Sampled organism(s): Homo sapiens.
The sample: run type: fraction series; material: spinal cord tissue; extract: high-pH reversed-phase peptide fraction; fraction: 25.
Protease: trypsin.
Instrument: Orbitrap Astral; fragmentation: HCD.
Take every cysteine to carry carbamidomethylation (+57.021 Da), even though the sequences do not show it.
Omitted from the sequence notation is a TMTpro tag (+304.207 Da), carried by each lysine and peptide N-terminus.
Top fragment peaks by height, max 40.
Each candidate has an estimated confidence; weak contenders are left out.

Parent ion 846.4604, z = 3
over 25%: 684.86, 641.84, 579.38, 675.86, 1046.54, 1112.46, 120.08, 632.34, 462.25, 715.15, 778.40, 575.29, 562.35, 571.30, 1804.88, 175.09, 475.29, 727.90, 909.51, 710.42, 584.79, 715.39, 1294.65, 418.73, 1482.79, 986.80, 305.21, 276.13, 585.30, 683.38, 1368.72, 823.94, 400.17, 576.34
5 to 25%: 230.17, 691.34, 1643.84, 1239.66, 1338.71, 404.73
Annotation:
| m/z | ion |
|---|---|
| 579.38 | y2+ |
| 710.42 | y3+ |
| 909.51 | y5+ |
| 576.34 | b2+ |
| 418.73 | b4++ |
| 462.25 | b5++ |
| 584.79 | b8++ |
| 1368.72 | b10+ |
| 684.86 | b10++ |
| 562.35 | y2-NH3+ |
| 1239.66 | y8-NH3+ |
| 632.34 | b9-H2O++ |
| 675.86 | b10-H2O++ |
| 276.13 | int FQ |
| 120.08 | Imm-F |
| 305.21 | whole tag |
Candidate: RDPYSGSTISLFQAMQK
Certainty: confident, 99%
Runners-up: none in contention
Formula: C100[13C]14H183N25[15N]4O33S
Explained intensity: 45%
Backbone bonds with an ion: 8 of 16
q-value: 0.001
Protein's organism: Homo sapiens
Precursor neutral mass: 2536.359 Da
Cleavage: one end was not made by the enzyme
Stretches of unproven order: R1-D2, P3-Y4, G6-T8, I9-S10, L11-F12, Q13-A14, Q16-K17